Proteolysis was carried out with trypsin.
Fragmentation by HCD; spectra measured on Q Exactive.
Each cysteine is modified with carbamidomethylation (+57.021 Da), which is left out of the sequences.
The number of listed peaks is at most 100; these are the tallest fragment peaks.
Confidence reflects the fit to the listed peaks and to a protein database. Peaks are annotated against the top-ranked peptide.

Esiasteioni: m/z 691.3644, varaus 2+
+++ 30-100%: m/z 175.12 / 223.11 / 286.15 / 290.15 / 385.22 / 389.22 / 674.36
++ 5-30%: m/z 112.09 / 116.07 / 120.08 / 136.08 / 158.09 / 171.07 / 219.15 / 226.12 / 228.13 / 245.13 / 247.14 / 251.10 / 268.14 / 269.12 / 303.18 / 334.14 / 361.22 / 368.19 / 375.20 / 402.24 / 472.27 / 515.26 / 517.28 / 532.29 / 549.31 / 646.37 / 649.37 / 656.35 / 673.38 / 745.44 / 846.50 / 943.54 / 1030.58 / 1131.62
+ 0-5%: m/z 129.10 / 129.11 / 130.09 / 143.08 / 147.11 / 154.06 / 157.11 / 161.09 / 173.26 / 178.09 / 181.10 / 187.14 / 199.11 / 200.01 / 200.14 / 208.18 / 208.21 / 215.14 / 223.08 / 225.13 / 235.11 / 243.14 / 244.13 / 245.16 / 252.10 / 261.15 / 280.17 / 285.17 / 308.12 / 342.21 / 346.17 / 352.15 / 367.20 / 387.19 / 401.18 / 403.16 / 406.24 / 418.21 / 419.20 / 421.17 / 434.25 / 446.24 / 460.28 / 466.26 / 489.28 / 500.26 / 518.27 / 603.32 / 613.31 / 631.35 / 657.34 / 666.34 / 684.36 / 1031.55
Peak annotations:
- y1, 147.11
- y4, 460.28
- y6, 646.37
- y7, 745.44
- y8, 846.50
- y9, 943.54
- y9(2+), 472.27
- y10, 1030.58
- y11, 1131.62
- b2, 251.10
- b3, 352.15
- y1-18, 129.10
- y1-17, 130.09
- b3-18, 334.14
- b4-18, 421.17
- a2, 223.11
- imm. Y, 136.08
Shortlist:
1. SYTSPTVSVEALK, very strong, 98%
Elemental formula: C61H100N14O22 | Monoisotopic mass: 1380.7137 Da | Share of listed intensity explained: 17% | Bonds covered: 8 of 12 | Peptide ends: one end was not made by the enzyme | Stretches of unproven order: S1-Y2, S8-V9, E10-L12